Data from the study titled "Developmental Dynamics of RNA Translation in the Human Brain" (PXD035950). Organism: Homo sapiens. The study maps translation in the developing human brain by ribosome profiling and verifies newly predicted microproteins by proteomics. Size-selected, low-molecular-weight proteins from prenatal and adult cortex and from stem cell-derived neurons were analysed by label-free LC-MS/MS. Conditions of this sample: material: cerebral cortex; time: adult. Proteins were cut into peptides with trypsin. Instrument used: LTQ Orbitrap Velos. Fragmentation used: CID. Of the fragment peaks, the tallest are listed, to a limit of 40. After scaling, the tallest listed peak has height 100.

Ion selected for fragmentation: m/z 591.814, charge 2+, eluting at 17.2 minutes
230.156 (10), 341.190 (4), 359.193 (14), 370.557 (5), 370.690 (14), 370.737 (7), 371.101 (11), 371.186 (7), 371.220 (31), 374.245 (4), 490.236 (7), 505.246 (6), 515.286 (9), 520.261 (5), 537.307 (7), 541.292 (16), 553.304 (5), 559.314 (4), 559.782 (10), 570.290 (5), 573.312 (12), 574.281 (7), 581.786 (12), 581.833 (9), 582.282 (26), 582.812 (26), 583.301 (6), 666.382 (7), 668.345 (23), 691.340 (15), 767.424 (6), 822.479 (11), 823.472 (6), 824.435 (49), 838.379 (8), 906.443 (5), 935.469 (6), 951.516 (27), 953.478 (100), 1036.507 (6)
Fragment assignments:
374.245 → y4
537.307 → y5
668.345 → y6
767.424 → y7
824.435 → y8
953.478 → y9
541.292 → y10++
359.193 → b3
515.286 → b5
1036.507 → b10
935.469 → y9-H2O
582.812 → p-H2O++
583.301 → p-NH3++
Likeliest peptide: TKEGVMYVGAK
Reliability: 99%
Molecular formula: C52H87N13O16S
Calculated mass: 1181.6114 Da
Share of listed intensity explained: 50%
Backbone bonds with an ion: 8 of 10
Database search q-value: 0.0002
From protein: Gamma-synuclein (SNCG, O76070)
Location: 33-43
Organism: Homo sapiens